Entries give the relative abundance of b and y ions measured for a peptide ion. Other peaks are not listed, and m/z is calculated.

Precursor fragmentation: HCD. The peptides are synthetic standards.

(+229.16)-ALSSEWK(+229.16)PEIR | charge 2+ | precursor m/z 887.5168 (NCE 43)
175.1190 [0.58](y_1) 288.2030 [0.81](y_2)
301.2073 [1.00](b_1) 414.2914 [0.36](b_2)
501.3234 [0.26](b_3) 514.2984 [0.45](y_4)
588.3555 [0.15](b_4) 630.8713 [0.10](b_7^2)
717.3980 [0.46](b_5) 871.5563 [0.10](y_5)
903.4774 [0.15](b_6) 1057.6356 [0.17](y_6)
1186.6782 [0.07](y_7) 1260.7352 [0.06](b_7)
1273.7102 [0.06](y_8) 1360.7422 [0.11](y_9)
1473.8263 [0.08](y_10)

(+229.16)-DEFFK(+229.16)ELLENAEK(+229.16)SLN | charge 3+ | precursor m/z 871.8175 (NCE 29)
345.1971 [0.33](b_1) 474.2397 [0.25](b_2)
563.3209 [0.25](b_5^2) 621.3082 [0.08](b_3)
627.8422 [0.83](b_6^2) 684.3842 [0.92](b_7^2)
690.4348 [0.25](y_4) 740.9262 [1.00](b_8^2)
768.3766 [0.08](b_4) 805.4475 [1.00](b_9^2)
819.4774 [0.33](y_5) 862.4690 [0.67](b_10^2)
890.5145 [0.17](y_6) 897.9875 [0.42](b_11^2)
962.5089 [0.33](b_12^2) 1004.5574 [0.33](y_7)
1070.6063 [0.17](y_14^2) 1133.6000 [0.25](y_8)
1135.1277 [0.17](y_15^2) 1246.6841 [0.17](y_9)

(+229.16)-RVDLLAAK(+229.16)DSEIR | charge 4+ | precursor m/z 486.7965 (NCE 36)
175.1190 [0.16](y_1) 193.6393 [0.05](b_1^2)
288.2030 [0.38](y_2) 300.6870 [1.00](b_3^2)
357.2290 [0.05](b_4^2) 413.7710 [0.06](b_5^2)
442.6272 [0.03](b_8^3) 449.2896 [0.06](b_6^2)
480.9695 [0.26](b_9^3) 484.8082 [0.02](b_7^2)
488.7849 [0.04](y_6^2) 504.2776 [0.14](y_4)
509.9802 [0.11](b_10^3) 524.3034 [0.09](y_7^2)
552.9943 [0.32](b_11^3) 559.8220 [0.21](y_8^2)
590.6890 [0.04](b_12^3) 600.3667 [0.02](b_3)
616.3640 [0.11](y_9^2) 619.3046 [0.03](y_5)
672.9061 [0.20](y_10^2) 720.9506 [0.01](b_9^2)
828.9879 [0.02](b_11^2)

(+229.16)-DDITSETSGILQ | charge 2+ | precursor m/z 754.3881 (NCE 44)
147.0764 [0.83](y_1) 260.1605 [0.28](y_2)
345.1971 [0.29](b_1) 460.2241 [1.00](b_2)
573.3082 [0.40](b_3) 674.3558 [0.35](b_4)
761.3879 [0.18](b_5) 890.4305 [0.31](b_6)
991.4781 [0.10](b_7) 1078.5101 [0.07](b_8)
1135.5316 [0.14](b_9)